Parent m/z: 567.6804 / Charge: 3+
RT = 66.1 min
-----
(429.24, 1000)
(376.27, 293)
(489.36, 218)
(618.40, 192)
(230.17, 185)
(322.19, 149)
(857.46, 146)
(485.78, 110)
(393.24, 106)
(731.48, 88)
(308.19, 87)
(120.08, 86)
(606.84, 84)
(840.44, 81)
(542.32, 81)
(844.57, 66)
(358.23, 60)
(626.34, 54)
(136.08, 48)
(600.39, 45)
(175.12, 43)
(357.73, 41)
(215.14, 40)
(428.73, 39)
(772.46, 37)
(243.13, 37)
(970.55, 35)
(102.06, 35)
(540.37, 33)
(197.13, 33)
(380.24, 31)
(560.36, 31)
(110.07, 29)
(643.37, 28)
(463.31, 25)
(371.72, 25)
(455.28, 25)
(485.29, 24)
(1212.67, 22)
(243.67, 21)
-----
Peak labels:
mz,ion
376.27,y1
489.36,y2
618.40,y3
731.48,y4
844.57,y5
643.37,b3
322.19,b3++
371.72,b4++
857.46,b5
429.24,b5++
970.55,b6
485.78,b6++
542.32,b7++
1212.67,b8
606.84,b8++
600.39,y3-H2O
626.34,b3-NH3
840.44,b5-NH3
215.14,internal-LE-CO
243.13,internal-LE
102.06,immonium E
230.17,intact tag
ID: [+229.1629]-RQEVDILELK[+229.1629] - 0.99
Mods: a TMT 6/10/11-plex tag on the N-terminus and a TMT 6/10/11-plex tag on K10 | Backbone bonds with an ion: 7 of 9 | Source protein: Kinesin-like protein KIF15 (Kif15, Q6P9L6) | Location: 1035-1044 | Taxon: Mus musculus

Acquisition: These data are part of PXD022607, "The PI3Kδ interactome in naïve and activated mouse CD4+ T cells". Taxonomy: Mus musculus. The sample: material: CD4+ T cell blasts; extract: streptavidin affinity purification; mixed: p110δ-AviTag vs control pull-down, unstimulated vs TCR-stimulated. Proteins were digested with trypsin. The instrument in this experiment was Q Exactive Plus; ions were fragmented by HCD.